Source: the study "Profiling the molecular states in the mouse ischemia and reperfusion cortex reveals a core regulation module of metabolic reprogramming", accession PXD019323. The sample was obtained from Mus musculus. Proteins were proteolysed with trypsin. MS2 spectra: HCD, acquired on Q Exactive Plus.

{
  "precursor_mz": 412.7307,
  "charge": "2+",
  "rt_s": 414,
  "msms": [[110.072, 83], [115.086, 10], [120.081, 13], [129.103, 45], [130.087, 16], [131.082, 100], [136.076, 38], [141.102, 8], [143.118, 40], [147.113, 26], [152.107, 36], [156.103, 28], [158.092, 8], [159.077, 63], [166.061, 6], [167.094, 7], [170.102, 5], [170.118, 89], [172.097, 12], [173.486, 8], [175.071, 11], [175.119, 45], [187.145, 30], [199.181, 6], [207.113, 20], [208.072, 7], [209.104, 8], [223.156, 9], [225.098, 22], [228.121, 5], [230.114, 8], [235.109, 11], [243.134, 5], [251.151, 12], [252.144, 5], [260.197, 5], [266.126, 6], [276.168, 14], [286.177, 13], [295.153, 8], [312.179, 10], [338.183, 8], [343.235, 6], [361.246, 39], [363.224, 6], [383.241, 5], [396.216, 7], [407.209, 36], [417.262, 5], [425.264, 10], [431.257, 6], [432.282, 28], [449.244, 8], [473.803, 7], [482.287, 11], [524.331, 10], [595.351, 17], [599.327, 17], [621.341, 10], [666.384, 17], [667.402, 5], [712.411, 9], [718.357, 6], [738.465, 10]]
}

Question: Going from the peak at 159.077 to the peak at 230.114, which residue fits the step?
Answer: The separation is 71.037, consistent with alanine (A) at residue mass 71.037.

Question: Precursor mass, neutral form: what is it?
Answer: Taking the proton mass 1.00728 off the m/z and then multiplying by 2 gives 823.447 Da.

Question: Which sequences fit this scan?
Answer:
1. SAAYAK(hib)K, highly likely

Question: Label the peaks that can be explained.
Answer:
- y1-18, 129.10
- y1-17, 130.09
- a2, 131.08
- imm(Y), 136.08
- y1, 147.11
- b2, 159.08
- b3, 230.11
- y2-18, 343.24
- y2, 361.25
- y3, 432.28
- internal YAK(hib), 449.24
- y4, 595.35
- y5, 666.38